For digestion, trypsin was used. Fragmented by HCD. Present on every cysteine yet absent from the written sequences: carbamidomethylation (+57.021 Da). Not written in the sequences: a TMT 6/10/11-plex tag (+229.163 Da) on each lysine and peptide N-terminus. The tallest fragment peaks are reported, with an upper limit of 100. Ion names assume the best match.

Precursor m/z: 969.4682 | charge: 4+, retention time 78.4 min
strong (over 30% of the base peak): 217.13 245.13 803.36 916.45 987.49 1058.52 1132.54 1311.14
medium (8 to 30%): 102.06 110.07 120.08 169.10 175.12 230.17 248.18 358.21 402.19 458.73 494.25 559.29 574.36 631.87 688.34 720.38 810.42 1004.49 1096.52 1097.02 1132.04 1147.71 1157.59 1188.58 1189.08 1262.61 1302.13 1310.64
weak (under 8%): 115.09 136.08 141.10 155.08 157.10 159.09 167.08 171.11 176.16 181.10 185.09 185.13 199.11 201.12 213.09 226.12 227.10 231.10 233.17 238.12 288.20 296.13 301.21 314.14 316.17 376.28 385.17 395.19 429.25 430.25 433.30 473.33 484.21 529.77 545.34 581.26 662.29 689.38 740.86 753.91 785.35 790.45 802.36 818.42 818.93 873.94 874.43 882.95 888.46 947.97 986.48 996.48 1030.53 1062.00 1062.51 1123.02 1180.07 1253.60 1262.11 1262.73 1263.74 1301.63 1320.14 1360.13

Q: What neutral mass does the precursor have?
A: 3873.844 Da [(m/z − 1.00728) × 4].

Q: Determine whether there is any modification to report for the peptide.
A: Yes, the peptide is modified: phosphorylation on S14.

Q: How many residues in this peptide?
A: A total of 31 residues.

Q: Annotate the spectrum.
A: y1 +R 175.12, y2 +I 288.20, y5 +GSL 545.34, y8 +GST 790.45, y9 +K 1147.71, y9++ 574.36, y10 +D 1262.73, y10++ 631.87, y11++ +D 689.38, y12++ +E 753.91, y13++ +E 818.42, y14++ +E 882.95, y16++ +NE 1004.49, y17++ +D 1062.00, b1 +A 301.21, b2 +E 430.25, b3 +E 559.29, b4 +E 688.34, b5 +D 803.36, b6 +L 916.45, b7 +A 987.49, b8 +A 1058.52, b9 +V 1157.59, y7-H2O++ 358.21, y14-H2O++ 873.94, y14-NH3++ 874.43, y18-H3PO4++ 1096.52, y19-H3PO4++ 1132.04, y20-H3PO4++ 1188.58, y21-H3PO4++ 1262.11, y22-H3PO4++ 1310.64, b5-H2O 785.35, a6 888.46, a8 1030.53, internal AV 171.11, internal LA 185.13, internal SL 201.12, internal PF-CO 217.13, internal PF 245.13, internal PFLA 429.25, imm E 102.06, imm F 120.08, whole tag 230.17, y13++ isotope 818.93, y17++ isotope 1062.51, y18-H3PO4++ isotope 1097.02, y19-H3PO4++ isotope 1132.54, y20-H3PO4++ isotope 1189.08, y21-H3PO4++ isotope 1262.61, y10 isotope 1263.74, y22-H3PO4++ isotope 1311.14

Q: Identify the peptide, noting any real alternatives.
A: AEEEDLAAVPFLAS[Phospho]DNEEEEDDKGSTGSLIR
Match probability: 99%
Not ruled out: none

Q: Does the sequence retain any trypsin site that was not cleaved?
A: No cut occurred after K23, so the count is 1.